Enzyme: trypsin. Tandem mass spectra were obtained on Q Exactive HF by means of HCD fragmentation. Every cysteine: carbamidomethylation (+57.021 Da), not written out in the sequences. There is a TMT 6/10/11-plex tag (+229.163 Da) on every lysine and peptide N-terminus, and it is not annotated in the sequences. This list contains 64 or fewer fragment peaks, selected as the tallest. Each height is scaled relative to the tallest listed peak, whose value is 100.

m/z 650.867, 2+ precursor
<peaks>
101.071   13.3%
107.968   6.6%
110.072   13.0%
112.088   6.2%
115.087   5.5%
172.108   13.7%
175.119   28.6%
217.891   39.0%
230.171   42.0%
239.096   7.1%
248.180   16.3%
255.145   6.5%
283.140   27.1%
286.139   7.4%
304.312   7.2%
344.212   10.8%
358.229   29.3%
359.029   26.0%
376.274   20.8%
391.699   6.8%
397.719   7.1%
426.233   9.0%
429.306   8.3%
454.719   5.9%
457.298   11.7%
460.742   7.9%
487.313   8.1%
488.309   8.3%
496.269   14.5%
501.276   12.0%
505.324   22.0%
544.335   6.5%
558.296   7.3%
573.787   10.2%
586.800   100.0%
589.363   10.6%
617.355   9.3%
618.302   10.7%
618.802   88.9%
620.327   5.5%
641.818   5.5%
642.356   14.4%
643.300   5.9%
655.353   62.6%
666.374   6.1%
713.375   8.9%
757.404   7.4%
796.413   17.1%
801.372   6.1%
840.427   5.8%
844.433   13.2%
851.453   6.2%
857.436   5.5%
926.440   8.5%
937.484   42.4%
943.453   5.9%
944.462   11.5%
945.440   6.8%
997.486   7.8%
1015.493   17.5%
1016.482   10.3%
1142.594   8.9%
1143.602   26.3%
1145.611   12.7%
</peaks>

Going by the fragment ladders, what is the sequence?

Precursor m/z 650.867, charge 2+, neutral mass 1299.719 Da.

Here is the y series, read from the C-terminus and starting from water plus a proton (19.018):
y1 376.274: +357.256 = K(+229.16)
y2 505.324: +129.050 = E
y4 757.404: +252.080 = a gap consistent with D + H
y5 844.433: +87.029 = S
MH+ exceeds the last y ion by 456.29, corresponding to a gap consistent with A + R, or L/I + N, or Q + V, after taking off the terminal +229.16

b ladder (N-terminus first), start = proton (1.007):
b1 344.212: +343.205 = N with the terminal +229.16
b2 457.298: +113.086 = L/I
b3 544.335: +87.037 = S
b5 796.413: +252.078 = a gap consistent with D + H
(MH+ - H2O) less the final b ion: 486.30 = a gap consistent with E + K(+229.16)

What the steps support is NLS<gap 252.078>EK; they leave the rest open. L is written for L/I.

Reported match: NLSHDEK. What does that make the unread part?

HD weighs 252.086, for the gap of 252.078.
Whole peptide: calculated 1299.719 Da, measured 1299.719.

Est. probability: 95%
Fragment ions: tag ion (230.171), y2 (505.324), y1 (376.274), b5 (796.413), p-NH3++ (642.356), y5 (844.433), immonium H (110.072), b2 (457.298), b1 (344.212), a2 (429.306), y2-H2O (487.313), y4 (757.404), b3 (544.335), b6-NH3++ (454.719)